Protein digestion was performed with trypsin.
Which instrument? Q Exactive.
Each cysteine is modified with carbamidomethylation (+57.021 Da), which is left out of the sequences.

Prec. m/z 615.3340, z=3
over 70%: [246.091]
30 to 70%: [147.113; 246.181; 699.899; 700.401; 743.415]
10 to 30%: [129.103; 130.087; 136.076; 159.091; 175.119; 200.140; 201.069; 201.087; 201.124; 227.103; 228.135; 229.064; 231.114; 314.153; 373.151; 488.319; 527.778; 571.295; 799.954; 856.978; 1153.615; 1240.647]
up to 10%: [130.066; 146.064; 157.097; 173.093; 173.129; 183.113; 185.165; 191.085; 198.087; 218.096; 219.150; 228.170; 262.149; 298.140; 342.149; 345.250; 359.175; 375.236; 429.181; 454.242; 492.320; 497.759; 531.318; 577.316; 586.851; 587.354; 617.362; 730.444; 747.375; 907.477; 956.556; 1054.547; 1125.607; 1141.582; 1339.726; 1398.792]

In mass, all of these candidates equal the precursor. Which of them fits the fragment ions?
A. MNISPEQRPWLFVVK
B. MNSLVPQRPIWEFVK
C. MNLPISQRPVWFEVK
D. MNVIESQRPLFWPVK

Choose A, MNISPEQRPWLFVVK. Ion types: b and y; matched: 13 for A, 7 for B, 7 for C and 5 for D.

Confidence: near certain
Fragment matches: 129.103: y1-18, 130.087: y1-17, 147.113: y1, 159.091: imm(W), 173.129: y3^2+, 183.113: internal IS-18, 200.140: internal NI-28, 201.124: internal IS, 218.096: a2, 227.103: internal PE, 228.135: internal NI, 228.170: y2-18, 229.064: b2-17, 246.091: b2, 246.181: y2, 342.149: b3-17, 345.250: y3, 359.175: b3, 429.181: b4-17, 492.320: y4, 586.851: y9^2+, 587.354: y9^2+ isotope, 699.899: y11^2+, 700.401: y11^2+ isotope, 743.415: y12^2+, 799.954: y13^2+, 856.978: y14^2+, 1398.792: y11